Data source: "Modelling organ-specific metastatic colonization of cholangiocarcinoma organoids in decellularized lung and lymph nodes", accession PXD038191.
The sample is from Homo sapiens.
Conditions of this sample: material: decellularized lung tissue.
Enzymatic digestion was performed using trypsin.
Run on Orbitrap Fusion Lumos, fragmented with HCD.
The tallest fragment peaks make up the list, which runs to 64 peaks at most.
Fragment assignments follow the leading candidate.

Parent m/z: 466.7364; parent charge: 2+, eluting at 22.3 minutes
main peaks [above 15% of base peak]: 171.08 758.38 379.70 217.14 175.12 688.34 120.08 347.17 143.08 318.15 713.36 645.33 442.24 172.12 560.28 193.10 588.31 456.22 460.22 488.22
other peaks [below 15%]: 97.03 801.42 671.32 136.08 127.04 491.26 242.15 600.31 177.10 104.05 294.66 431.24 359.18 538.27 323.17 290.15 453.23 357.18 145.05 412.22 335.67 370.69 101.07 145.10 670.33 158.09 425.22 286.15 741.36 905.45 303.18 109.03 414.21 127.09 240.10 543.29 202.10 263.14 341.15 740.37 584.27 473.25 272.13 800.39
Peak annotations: 175.12 y1 +R, 303.18 y2 +Q, 431.24 y3 +Q, 560.28 y4 +E, 688.34 y5 +Q, 801.42 y6 +L, 158.09 y1-NH3, 286.15 y2-NH3, 414.21 y3-NH3, 670.33 y5-H2O, 671.32 y5-NH3, 335.67 y5-H2O(2+), 217.14 a2, 101.07 immonium Q, 104.05 immonium M
Interpretation: MLQEQQR [0.99]
Molecular formula: C37H65N13O13S; Calculated mass: 931.4546 Da; Precursor mass error: +4.0 ppm; Explained intensity: 22%; Cleavages seen: 6 of 6; Peptide ends: one end was not made by the enzyme; Order not fixed by the main ion series: none